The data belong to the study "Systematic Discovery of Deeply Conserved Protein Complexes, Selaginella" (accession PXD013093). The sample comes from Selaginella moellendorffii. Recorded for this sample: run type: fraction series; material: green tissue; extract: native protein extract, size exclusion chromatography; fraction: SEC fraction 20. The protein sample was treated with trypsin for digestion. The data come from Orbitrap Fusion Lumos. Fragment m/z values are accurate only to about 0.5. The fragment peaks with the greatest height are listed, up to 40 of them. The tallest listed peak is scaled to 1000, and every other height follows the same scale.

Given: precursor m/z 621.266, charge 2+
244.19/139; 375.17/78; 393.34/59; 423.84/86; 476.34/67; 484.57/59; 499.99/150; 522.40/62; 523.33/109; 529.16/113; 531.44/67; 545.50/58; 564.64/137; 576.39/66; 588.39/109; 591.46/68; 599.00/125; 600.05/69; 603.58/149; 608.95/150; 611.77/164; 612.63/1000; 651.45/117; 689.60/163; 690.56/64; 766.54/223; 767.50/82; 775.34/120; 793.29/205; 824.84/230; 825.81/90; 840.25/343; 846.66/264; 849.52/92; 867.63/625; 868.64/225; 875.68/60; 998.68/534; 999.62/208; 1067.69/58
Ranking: {"GWMTDEEFAR": "confident"}
Mods: none
Formula: C54H76N14O18S
Calculated monoisotopic mass: 1240.5183 Da
Bonds covered: 7 of 9
Observed mass: 1240.517 Da
Explained peaks: y3 393.34, y4 522.40, y5 651.45, y6 766.54, y7 867.63, y8 998.68, y8^2 499.99, b2 244.19, b4 476.34, b5 591.46, b7 849.52, b9 1067.69, parent-H2O^2 612.63, y6+i 767.50, y7+i 868.64, y8+i 999.62